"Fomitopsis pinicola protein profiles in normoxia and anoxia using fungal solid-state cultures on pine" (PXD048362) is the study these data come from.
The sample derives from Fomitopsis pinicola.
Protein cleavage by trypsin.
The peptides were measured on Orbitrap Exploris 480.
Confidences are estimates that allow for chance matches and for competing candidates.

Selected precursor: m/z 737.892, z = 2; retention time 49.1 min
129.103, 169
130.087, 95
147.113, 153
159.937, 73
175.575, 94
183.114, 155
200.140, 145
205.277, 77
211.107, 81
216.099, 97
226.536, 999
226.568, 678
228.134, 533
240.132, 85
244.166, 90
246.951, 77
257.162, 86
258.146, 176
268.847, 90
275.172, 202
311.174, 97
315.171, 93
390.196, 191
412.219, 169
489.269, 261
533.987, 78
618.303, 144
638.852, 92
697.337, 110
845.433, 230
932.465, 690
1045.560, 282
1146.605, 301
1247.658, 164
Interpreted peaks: 129.103 = y(1)-H2O, 130.087 = y(1)-NH3, 147.113 = y(1), 200.140 = a(2), 211.107 = b(2)-NH3, 216.099 = int NT, 228.134 = b(2), 257.162 = y(2)-H2O, 258.146 = y(2)-NH3, 275.172 = y(2), 311.174 = b(3)-H2O, 390.196 = y(3), 412.219 = b(4)-H2O, 489.269 = y(4), 618.303 = y(5), 845.433 = y(7), 932.465 = y(8), 1045.560 = y(9), 1146.605 = y(10), 1247.658 = y(11)
Interpretation: LNTTLSNLEVDQK [99%]
Modified residues: none | Formula: C62H107N17O24 | Calculated mass: 1473.7675 Da | Intensity explained: 60% | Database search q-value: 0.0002 | Precursor neutral mass: 1473.769 Da | Order not shown by the fragments: L1-N2, N7-L8